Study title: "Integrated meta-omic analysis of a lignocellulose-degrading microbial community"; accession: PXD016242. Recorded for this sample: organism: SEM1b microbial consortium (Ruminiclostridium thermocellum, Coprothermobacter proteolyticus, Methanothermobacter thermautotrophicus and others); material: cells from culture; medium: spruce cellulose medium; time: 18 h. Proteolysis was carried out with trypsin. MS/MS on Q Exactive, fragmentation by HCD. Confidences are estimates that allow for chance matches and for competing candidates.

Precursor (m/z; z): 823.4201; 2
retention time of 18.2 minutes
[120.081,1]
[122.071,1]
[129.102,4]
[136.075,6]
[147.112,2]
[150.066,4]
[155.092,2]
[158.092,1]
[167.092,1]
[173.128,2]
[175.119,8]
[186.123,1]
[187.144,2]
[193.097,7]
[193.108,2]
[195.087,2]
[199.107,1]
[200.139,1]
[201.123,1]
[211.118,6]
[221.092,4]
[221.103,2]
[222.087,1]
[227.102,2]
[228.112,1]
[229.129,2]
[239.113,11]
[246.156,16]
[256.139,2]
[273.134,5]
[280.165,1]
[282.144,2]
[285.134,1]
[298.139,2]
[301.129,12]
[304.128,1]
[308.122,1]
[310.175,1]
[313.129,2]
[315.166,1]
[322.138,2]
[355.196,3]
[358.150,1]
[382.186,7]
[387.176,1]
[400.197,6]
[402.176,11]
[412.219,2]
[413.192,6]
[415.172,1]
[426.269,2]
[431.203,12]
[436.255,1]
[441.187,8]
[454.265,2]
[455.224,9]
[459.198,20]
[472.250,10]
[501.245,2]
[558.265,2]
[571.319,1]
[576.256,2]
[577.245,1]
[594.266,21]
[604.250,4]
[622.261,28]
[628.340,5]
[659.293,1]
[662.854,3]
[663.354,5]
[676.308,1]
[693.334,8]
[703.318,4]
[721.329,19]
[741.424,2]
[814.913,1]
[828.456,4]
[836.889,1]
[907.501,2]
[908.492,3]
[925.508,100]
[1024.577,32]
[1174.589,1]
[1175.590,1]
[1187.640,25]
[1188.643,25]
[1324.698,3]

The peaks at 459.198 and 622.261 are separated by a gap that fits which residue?
They sit 163.063 apart, and that matches tyrosine (Y) (residue mass 163.063).

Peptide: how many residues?
Peptide length = 15 residues.

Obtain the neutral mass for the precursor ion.
Applying (m/z − 1.00728) × 2 yields 1644.826 Da.

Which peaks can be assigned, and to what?
175.119 = y1 | 246.156 = y2 | 472.250 = y4 | 571.319 = y5 | 628.340 = y6 | 741.424 = y7 | 828.456 = y8 | 925.508 = y9 | 1024.577 = y10 | 1187.640 = y11 | 1324.698 = y12 | 662.854 = y12(2+) | 221.092 = b2 | 322.138 = b3 | 459.198 = b4 | 622.261 = b5 | 721.329 = b6 | 1174.589 = b11 | 158.092 = y1-17 | 229.129 = y2-17 | 455.224 = y4-17 | 907.501 = y9-18 | 304.128 = b3-18 | 441.187 = b4-18 | 604.250 = b5-18 | 703.318 = b6-18 | 193.097 = a2 | 431.203 = a4 | 594.266 = a5 | 693.334 = a6 | 814.913 = prec-17(2+) | 173.128 = internal SL-28 | 199.107 = internal PE-28 | 201.123 = internal SL | 211.118 = internal TH-28 | 221.103 = internal TH-18 | 227.102 = internal PE | 239.113 = internal TH | 273.134 = internal HY-28 | 298.139 = internal PEA | 301.129 = internal HY | 355.196 = internal PSLG | 400.197 = internal HYV | 402.176 = internal YTH | 454.265 = internal PSLGV | 501.245 = internal THYV | 136.075 = Imm-Y | 663.354 = y12(2+) M+1 | 1175.590 = b11 M+1 | 1188.643 = y11 M+1

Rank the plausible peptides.
#1 GYTHYVPSLGVPEAR 99%

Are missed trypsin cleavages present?
No, none.

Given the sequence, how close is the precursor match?
Calculated m/z 823.4203 implies an error of -0.2 ppm.